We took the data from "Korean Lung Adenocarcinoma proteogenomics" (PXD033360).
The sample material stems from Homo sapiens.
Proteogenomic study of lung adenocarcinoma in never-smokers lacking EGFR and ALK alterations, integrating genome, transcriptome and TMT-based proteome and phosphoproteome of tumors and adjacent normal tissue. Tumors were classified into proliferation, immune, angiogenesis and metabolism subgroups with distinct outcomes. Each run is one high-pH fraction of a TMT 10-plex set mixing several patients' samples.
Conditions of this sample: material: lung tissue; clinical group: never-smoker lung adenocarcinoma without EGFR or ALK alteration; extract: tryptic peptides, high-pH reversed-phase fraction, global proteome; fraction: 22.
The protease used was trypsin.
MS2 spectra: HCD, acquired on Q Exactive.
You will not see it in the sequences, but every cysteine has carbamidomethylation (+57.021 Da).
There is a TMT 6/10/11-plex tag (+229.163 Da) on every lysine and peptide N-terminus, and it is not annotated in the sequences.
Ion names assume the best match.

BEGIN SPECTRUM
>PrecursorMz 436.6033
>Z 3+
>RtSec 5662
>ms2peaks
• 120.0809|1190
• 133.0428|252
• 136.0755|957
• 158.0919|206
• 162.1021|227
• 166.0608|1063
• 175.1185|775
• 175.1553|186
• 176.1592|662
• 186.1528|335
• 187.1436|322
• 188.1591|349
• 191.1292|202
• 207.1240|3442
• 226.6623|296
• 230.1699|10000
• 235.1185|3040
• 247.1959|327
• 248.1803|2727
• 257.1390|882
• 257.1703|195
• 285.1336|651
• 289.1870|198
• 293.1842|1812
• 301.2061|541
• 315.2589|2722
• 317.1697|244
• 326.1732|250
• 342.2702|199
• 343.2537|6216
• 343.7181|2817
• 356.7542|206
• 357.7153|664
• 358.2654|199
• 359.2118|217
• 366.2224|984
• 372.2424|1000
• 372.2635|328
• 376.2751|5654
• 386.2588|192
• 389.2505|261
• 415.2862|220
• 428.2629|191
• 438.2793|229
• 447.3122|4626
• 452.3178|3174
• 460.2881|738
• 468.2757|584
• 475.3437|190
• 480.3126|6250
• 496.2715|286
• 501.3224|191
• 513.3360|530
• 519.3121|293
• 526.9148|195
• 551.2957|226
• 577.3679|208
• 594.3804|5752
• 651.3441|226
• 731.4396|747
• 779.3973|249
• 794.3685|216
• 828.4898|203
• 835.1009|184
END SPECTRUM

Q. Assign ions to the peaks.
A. y1 +K 376.2751 | y2 +A 447.3122 | y3 +F 594.3804 | y4 +H 731.4396 | y4 2+ 366.2224 | y5 +P 828.4898 | b1 +L 343.2537 | b2 +H 480.3126 | b3 +P 577.3679 | b3 2+ 289.1870 | b4 2+ +H 357.7153 | y1-H2O 358.2654 | a1 315.2589 | a2 452.3178 | HP-CO internal 207.1240 | HP internal 235.1185 | HF-CO internal 257.1390 | HF internal 285.1336 | imm. F 120.0809 | whole tag 230.1699

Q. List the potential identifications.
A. LHPHFAK, 0.99